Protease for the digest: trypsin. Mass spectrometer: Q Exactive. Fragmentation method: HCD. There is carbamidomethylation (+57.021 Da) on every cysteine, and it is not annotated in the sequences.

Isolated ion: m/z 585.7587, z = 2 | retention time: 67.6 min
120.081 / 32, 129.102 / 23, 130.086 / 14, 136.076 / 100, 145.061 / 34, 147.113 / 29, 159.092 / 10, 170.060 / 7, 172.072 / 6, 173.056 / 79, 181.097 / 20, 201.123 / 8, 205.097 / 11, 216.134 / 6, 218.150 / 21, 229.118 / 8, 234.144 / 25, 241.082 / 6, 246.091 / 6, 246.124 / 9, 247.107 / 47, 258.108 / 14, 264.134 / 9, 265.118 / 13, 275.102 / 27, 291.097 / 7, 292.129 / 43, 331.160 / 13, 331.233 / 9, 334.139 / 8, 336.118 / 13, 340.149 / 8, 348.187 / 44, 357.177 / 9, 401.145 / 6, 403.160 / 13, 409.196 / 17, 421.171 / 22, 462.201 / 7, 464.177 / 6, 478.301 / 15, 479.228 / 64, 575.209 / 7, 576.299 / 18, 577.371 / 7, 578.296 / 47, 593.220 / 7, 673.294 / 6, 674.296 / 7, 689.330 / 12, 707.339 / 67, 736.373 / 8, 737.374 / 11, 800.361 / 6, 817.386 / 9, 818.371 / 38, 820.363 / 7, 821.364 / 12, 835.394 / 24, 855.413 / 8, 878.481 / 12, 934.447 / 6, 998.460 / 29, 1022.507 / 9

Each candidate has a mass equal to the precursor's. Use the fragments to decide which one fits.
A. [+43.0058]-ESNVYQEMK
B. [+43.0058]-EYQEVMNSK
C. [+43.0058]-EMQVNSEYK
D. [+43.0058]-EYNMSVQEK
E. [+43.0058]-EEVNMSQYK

B.

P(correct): 90%
Fragment assignments: 129.102 -> y(1)-18, 130.086 -> y(1)-17, 136.076 -> imm(Y), 145.061 -> a(1), 147.113 -> y(1), 173.056 -> b(1), 201.123 -> int(EV-28), 216.134 -> y(2)-18, 229.118 -> int(EV), 234.144 -> y(2), 246.091 -> int(MN), 258.108 -> int(QE), 264.134 -> int(YQ-28), 292.129 -> int(YQ), 331.160 -> y(3)-17, 336.118 -> b(2), 348.187 -> y(3), 357.177 -> int(QEV), 403.160 -> int(YQE-18), 409.196 -> y(7)-18^2, 421.171 -> int(YQE), 462.201 -> y(4)-17, 464.177 -> b(3), 479.228 -> y(4), 575.209 -> b(4)-18, 578.296 -> y(5), 593.220 -> b(4), 689.330 -> y(6)-18, 707.339 -> y(6), 817.386 -> y(7)-18, 818.371 -> y(7)-17, 835.394 -> y(7), 998.460 -> y(8)